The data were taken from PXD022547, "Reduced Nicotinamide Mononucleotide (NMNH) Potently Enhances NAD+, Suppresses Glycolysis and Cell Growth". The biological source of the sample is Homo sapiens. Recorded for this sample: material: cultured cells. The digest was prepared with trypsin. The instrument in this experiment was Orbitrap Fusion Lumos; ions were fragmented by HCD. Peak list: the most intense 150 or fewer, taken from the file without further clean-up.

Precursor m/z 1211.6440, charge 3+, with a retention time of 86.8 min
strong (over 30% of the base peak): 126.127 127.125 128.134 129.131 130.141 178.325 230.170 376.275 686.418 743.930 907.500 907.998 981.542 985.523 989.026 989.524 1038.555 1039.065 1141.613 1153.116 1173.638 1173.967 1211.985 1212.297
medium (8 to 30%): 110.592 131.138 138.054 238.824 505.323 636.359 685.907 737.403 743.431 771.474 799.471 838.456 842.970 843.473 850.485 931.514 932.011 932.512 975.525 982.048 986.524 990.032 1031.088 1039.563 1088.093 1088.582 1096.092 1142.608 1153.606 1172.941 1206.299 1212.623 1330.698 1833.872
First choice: DPSK[TMT6plex]IK[TMT6plex]WGDAGAEYVVESTGVFTTMEK[TMT6plex] 0.98
Modified residues: a TMT 6/10/11-plex tag on K4, a TMT 6/10/11-plex tag on K6 and a TMT 6/10/11-plex tag on K27
Error: +1.4 ppm
Matched intensity: 58%
Bonds covered: 14 of 26
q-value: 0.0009
Protein match: Glyceraldehyde-3-phosphate dehydrogenase (GAPDH, P04406)
Protein positions: 81-107
Protein's organism: Homo sapiens
Measured neutral mass: 3631.910 Da
Annotated peaks: {"376.275": "y1", "505.323": "y2", "636.359": "y3", "737.403": "y4", "838.456": "y5", "985.523": "y6", "1141.613": "y8", "685.907": "b8^2", "743.431": "b9^2", "842.970": "b12^2", "907.500": "b13^2", "989.026": "b14^2", "1038.555": "b15^2", "1088.093": "b16^2", "230.170": "cleaved tag", "126.127": "tag reporter", "127.125": "tag reporter", "128.134": "tag reporter", "129.131": "tag reporter", "130.141": "tag reporter", "131.138": "tag reporter", "743.930": "b9^2 isotope", "843.473": "b12^2 isotope", "907.998": "b13^2 isotope", "986.524": "y6 isotope", "989.524": "b14^2 isotope", "990.032": "b14^2 2nd isotope", "1039.065": "b15^2 isotope", "1039.563": "b15^2 2nd isotope", "1142.608": "y8 isotope"}